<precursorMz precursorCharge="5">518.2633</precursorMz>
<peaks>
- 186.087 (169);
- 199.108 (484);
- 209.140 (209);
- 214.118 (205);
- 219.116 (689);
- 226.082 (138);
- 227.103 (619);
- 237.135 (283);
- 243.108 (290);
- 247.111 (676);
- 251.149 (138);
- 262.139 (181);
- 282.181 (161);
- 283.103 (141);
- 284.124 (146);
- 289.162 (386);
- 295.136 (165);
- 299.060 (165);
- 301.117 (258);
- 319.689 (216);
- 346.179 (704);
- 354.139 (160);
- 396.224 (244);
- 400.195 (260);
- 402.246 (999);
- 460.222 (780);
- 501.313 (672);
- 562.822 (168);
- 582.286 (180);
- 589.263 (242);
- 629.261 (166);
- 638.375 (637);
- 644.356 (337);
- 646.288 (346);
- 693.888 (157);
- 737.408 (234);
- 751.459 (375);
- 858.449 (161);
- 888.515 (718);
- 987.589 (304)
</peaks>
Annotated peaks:
m/z 289.162: y3 +GGR
m/z 402.246: y4 +L
m/z 501.313: y5 +V
m/z 638.375: y6 +H
m/z 319.689: y6++
m/z 751.459: y7 +L
m/z 888.515: y8 +H
m/z 987.589: y9 +V
m/z 562.822: y10++ +H
m/z 644.356: y11++ +Y
m/z 693.888: y12++ +V
m/z 737.408: y13++ +S
m/z 858.449: y16++ +GGQ
m/z 247.111: b2 +M(+15.99)V
m/z 346.179: b3 +V
m/z 460.222: b4 +N
m/z 589.263: b5 +E
m/z 646.288: b6 +G
m/z 282.181: b3-CH4SO
m/z 396.224: b4-CH4SO
m/z 582.286: b6-CH4SO
m/z 629.261: b6-NH3
m/z 219.116: a2
m/z 186.087: internal-GQ
m/z 199.108: internal-PE-CO
m/z 209.140: internal-HV-CO
m/z 214.118: internal-VN
m/z 227.103: internal-PE
m/z 237.135: internal-HV
m/z 243.108: internal-GGQ
m/z 251.149: internal-HL
m/z 284.124: internal-EGP
m/z 400.195: internal-VYH
Potential peptides:
  M(+15.99)VVNEGPEGGQSVYHVHLHVLGGR: very high
Elemental formula: C112H175N35O34S
Theoretical neutral mass: 2586.2761 Da
Precursor mass error: +1.5 ppm
Cleavages seen: 17 of 23
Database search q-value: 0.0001
Neutral mass: 2586.280 Da

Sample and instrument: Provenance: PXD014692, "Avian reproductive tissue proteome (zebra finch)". Species sampled: Taeniopygia guttata. The study characterises the germline-restricted chromosome (GRC) of the zebra finch and tests whether GRC-linked gene paralogs are translated. Testes from seven males and ovaries from two females were analysed by gel-fractionated shotgun proteomics, searching for peptides specific to GRC-linked versus autosomal paralogs. Recorded for this sample: run type: fraction series; extract: RIPA buffer protein extract, SDS-PAGE in-gel tryptic digest. Enzyme used for proteolysis: trypsin. The spectra come from Q Exactive, and fragmentation was by HCD.